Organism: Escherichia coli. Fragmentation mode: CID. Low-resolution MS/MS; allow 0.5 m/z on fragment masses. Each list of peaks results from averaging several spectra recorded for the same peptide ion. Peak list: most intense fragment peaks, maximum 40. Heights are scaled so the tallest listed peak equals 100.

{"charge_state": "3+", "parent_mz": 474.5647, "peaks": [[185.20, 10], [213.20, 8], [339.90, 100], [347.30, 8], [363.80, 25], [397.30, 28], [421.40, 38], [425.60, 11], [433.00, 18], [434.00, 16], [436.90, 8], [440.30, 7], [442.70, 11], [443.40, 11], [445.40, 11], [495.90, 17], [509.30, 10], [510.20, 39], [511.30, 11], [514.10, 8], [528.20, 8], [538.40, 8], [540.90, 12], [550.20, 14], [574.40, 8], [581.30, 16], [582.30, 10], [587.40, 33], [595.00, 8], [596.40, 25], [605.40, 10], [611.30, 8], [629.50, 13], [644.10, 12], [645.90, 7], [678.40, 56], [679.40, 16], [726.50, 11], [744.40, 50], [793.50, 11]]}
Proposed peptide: LVEEGTDPAYAEK
Est. probability: 0.99
Modifications: none | Chemical formula: C62H96N14O24 | Theoretical neutral mass: 1420.6722 Da | Bond coverage: 8 of 12 | Order not fixed by the main ion series: L1-V2, E4-G5, A11-K13
Peak identities:
ion	m/z
a2	185.20
b2	213.20
y6^2	339.90
y3	347.30
b7-18^2	363.80
y7^2	397.30
b8^2	421.40
y4	510.20
y4 M+1	511.30
b5	528.20
b10^2	538.40
y10^2	540.90
y5	581.30
y11^2	605.40
b6-18	611.30
b6 or b12-18^2	629.50
y12-18^2	645.90
y6	678.40
y6 M+1	679.40
b7	744.40
y7	793.50